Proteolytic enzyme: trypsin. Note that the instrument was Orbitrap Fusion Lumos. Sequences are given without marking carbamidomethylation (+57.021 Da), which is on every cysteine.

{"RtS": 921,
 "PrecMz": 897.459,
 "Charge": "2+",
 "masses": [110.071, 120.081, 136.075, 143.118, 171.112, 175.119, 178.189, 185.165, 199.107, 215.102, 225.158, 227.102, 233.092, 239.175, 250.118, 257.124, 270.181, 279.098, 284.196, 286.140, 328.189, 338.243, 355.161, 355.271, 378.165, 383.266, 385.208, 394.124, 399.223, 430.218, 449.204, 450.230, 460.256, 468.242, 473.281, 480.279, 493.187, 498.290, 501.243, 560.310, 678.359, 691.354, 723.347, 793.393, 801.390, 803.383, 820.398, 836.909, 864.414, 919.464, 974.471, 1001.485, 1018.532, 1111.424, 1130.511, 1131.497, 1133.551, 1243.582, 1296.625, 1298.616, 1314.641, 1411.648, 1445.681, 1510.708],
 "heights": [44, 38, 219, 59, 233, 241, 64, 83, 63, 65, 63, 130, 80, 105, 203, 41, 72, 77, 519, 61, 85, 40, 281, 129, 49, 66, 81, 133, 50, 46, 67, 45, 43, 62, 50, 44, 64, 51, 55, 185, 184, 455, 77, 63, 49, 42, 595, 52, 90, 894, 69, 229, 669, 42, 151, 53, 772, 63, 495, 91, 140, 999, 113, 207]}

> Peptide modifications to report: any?
Modifications to report: none.

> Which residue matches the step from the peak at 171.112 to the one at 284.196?
gap=113.084; residue=leucine or isoleucine (L/I); residue mass=113.084

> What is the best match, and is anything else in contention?
LGLVDYDVVEMSNLAR
How sure: 99%

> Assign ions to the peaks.
175.119 y1 | 473.281 y4 | 560.310 y5 | 691.354 y6 | 820.398 y7 | 919.464 y8 | 1018.532 y9 | 1133.551 y10 | 1296.625 y11 | 1411.648 y12 | 1510.708 y13 | 171.112 b2 | 284.196 b3 | 383.266 b4 | 498.290 b5 | 480.279 b5-18 | 143.118 a2 | 355.271 a4 | 215.102 internal-VD | 270.181 internal-GLV | 279.098 internal-DY | 328.189 internal-LVD | 378.165 internal-VDY | 385.208 internal-GLVD | 394.124 internal-DYD | 136.075 imm. Y

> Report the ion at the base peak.
m/z 1411.648 is assigned as y12, that is, the last 12 residues (DYDVVEMSNLAR), charge 1+.

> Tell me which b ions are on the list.
b2, b3, b4 and b5.

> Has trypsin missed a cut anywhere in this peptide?
None present.